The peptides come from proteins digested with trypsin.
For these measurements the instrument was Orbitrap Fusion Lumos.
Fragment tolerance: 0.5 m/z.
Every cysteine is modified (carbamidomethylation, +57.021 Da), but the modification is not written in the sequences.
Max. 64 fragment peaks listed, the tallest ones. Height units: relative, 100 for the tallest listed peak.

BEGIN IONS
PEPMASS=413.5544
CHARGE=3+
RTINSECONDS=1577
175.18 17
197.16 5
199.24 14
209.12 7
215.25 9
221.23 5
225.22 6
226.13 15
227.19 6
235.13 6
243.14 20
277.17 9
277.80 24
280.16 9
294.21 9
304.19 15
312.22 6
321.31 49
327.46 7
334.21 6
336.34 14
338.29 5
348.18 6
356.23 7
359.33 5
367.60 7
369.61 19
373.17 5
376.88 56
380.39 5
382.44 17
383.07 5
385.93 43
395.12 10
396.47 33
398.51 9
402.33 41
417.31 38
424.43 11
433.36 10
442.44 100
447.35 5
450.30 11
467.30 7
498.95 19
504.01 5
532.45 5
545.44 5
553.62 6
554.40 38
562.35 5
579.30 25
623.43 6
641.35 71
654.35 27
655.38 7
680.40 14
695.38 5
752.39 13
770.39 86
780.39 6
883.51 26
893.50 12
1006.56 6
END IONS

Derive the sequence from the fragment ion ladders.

For precursor m/z 413.5544 and charge 3+: neutral mass 1237.641 Da.

y ions in order from the C-terminus, measured from water plus a proton (19.018):
y1 175.18: +156.16 = R
y2 304.19: +129.01 = E
y3 417.31: +113.12 = L/I
y4 554.40: +137.09 = H
y5 641.35: +86.95 = S
y6 770.39: +129.04 = E
y7 883.51: +113.12 = L/I
Gap between the last y ion and the whole peptide (MH+): 355.14 = unidentified residues

Beginning at a proton (1.007), read the b ions from the N-terminus:
b2 243.14: +242.13 = perhaps E + L/I, or K/Q + N (order unknown)
b3 356.23: +113.09 = L/I

These steps get as far as [242.13 Da]LLESHLER, leaving the gaps open. Leu and Ile weigh the same, so both are written L.

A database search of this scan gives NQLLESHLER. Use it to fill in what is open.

NQ accounts for the 242.13 gap (calc. 242.102).
The whole peptide comes to 1237.641 Da, against 1237.641 measured.

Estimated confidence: 99%
Annotation:
y1: 175.18
b2-H2O: 225.22
b2-NH3: 226.13
b2: 243.14
y4++: 277.80
y2: 304.19
y5-H2O++: 312.22
y5++: 321.31
b6-H2O++: 334.21
b3-H2O: 338.29
b3: 356.23
y6-H2O++: 376.88
y6++: 385.93
y3: 417.31
y7-H2O++: 433.36
y7++: 442.44
y8++: 498.95
y4: 554.40
y5: 641.35
y6-H2O: 752.39
y6: 770.39
y7: 883.51